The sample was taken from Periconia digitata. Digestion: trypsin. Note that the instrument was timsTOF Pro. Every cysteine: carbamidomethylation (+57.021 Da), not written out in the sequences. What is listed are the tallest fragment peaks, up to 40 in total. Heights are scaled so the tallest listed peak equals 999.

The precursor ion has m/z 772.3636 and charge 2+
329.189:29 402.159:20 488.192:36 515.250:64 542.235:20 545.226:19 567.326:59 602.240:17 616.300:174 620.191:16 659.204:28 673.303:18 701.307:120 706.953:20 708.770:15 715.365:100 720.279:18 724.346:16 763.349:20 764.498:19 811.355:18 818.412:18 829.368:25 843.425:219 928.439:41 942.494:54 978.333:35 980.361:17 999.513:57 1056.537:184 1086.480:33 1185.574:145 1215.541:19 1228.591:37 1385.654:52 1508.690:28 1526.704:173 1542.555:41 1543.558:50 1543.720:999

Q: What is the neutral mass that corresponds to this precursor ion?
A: The value is 1542.713 Da, the product of (m/z − 1.00728) and 2.

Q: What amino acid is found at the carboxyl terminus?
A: Arginine, symbol R.

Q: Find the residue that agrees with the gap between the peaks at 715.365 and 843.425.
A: Between the peaks lies a gap of 128.060, matching glutamine (Q), for which the residue mass is 128.059.

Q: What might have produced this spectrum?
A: SAEAEGGVQVTGEGPR (0.99)

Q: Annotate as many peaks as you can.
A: y3 329.189; b5 488.192; y5 515.250; b6 545.226; b7 602.240; y6 616.300; b8 701.307; y7 715.365; precursor-H2O^2 763.349; b9-H2O 811.355; b9 829.368; y8 843.425; b10 928.439; y9 942.494; y10 999.513; y11 1056.537; b12 1086.480; y12 1185.574; b13 1215.541; y14 1385.654; precursor 1543.720

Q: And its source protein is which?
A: DNA helicase (PDIGIT_LOCUS8441, A0A9W4XRY6), residues 986 to 1001.

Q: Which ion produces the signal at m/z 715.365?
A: The peak at m/z 715.365 belongs to y7, i.e. the last 7 residues (VTGEGPR), charge 1+.

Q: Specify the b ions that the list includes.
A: b5, b6, b7, b8, b9, b10, b12 and b13.